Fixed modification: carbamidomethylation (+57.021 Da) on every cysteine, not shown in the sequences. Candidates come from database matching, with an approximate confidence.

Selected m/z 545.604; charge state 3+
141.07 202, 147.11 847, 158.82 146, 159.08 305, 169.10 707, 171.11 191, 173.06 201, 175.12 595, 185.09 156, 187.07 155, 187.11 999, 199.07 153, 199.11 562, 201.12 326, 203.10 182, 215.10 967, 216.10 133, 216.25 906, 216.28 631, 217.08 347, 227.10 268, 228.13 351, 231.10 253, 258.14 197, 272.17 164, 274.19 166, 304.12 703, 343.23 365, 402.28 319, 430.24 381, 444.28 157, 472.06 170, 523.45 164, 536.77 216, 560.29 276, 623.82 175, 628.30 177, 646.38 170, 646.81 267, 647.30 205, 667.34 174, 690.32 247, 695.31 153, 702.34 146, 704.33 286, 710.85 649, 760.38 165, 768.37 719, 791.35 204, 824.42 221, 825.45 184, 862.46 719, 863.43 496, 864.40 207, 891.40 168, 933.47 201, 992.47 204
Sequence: VDSSDEDRISEVRK, 0.99
Modifications: none; Calculated monoisotopic mass: 1633.7907 Da; Matched intensity: 27%; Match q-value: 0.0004; Protein's organism: Bos taurus; Order not shown by the fragments: D5-D7, R8-E11, V12-R13
Peak labels:
m/z 187.11: a2
m/z 215.10: b2
m/z 147.11: y1
m/z 768.37: y13^2+
m/z 710.85: y12^2+
m/z 402.28: y3
m/z 623.82: y10^2+
m/z 667.34: y11^2+
m/z 444.28: y7^2+
m/z 702.34: y12-NH3^2+

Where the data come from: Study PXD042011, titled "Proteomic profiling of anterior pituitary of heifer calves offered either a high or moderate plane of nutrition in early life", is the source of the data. Organism of origin: Bos taurus. Recorded for this sample: material: anterior pituitary; time: 21 weeks of age. Proteolysis: trypsin. Mass spectrometer: Q Exactive HF. Fragmentation method: HCD.